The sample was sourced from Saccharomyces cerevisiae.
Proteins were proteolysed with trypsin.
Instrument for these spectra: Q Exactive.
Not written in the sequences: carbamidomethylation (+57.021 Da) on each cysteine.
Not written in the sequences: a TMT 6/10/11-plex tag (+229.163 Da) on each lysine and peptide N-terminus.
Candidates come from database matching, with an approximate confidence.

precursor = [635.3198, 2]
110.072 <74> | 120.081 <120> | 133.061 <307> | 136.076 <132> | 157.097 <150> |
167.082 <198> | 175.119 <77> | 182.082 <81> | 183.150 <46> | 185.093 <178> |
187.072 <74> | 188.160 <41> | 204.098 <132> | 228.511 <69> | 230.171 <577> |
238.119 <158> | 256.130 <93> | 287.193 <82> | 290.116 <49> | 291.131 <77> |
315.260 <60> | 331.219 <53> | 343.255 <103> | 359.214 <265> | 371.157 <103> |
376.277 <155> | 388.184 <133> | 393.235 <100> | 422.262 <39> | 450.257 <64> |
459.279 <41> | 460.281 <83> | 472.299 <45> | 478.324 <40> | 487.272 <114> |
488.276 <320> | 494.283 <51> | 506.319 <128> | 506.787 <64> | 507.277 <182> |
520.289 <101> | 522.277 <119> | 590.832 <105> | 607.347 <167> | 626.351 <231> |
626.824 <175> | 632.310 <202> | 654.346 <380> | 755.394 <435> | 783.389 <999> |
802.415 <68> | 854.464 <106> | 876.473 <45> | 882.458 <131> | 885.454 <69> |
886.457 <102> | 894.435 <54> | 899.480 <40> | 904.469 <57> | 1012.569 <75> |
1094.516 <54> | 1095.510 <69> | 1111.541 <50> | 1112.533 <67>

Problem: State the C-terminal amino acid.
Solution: Asparagine (N).

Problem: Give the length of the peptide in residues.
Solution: It contains 10 residues.

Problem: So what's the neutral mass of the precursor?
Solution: Multiplying (m/z − 1.00728) by 2 gives a neutral mass of 1268.625 Da.

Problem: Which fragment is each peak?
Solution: 133.061: y1 +N, 204.098: y2 +A, 291.131: y3 +S, 388.184: y4 +P, 287.193: b1 +G, 450.257: b2 +Y, 507.277: b3 +G, 654.346: b4 +F, 783.389: b5 +E, 882.458: b6 +V, 187.072: y2-NH3, 371.157: y4-NH3, 422.262: a2, 626.351: a4, 755.394: a5, 854.464: a6, 238.119: PSA-H2O internal, 256.130: PSA internal, 120.081: imm F, 136.076: imm Y, 230.171: tag ion

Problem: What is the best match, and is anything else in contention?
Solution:
#1 GYGFEVPSAN	99%

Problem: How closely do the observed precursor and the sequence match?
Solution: The m/z calculates to 635.3193, so the error is +0.8 ppm.

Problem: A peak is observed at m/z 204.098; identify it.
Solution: The ion observed at m/z 204.098 is y2. It represents the last 2 residues (AN), charge 1+.

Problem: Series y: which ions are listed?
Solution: y1, y2, y3 and y4.